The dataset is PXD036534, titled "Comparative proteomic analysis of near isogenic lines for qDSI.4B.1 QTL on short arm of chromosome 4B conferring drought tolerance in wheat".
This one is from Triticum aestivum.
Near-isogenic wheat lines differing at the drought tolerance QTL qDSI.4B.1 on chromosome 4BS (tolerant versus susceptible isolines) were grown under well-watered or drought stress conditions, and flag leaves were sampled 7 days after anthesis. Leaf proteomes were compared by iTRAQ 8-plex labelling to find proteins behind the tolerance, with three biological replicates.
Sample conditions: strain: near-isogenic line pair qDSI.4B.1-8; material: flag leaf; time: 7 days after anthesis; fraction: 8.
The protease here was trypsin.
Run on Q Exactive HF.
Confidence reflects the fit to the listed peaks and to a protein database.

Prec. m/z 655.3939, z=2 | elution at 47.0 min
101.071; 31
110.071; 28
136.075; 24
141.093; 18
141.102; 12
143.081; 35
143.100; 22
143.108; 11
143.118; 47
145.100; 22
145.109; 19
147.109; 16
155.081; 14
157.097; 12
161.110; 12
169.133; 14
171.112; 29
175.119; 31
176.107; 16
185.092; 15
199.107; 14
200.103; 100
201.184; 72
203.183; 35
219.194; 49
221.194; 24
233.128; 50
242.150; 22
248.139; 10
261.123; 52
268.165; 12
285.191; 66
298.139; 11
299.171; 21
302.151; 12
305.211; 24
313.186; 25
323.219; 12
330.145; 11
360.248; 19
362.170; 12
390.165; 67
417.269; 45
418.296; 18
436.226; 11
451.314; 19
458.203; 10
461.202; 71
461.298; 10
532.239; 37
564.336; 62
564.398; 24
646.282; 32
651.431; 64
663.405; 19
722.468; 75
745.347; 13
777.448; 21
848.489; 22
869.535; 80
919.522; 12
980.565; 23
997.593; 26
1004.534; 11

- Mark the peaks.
  101.071 Q immonium | 143.081 b2 | 200.103 b3 | 242.150 int(AGL) | 285.191 a4 | 299.171 int(GLQ) | 305.211 tag ion | 313.186 b4 | 564.398 y2 | 651.431 y3 | 722.468 y4 | 869.535 y5 | 980.565 y6-17 | 997.593 y6

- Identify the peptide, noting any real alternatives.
  AAGLQFASK(itraq8)I
Confidence: 99%

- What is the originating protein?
  monodehydroascorbate reductase (NADH) (A0A3B6I1X3), residues 426 to 435 (not unique: other genes encoding it, 2).

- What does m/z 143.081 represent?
  The peak at m/z 143.081 belongs to b2, i.e. the first 2 residues (AA), charge 1+.

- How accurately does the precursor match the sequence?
  The deviation from the calculated m/z of 655.3927 is +1.8 ppm.

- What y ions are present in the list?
  y2, y3, y4, y5 and y6.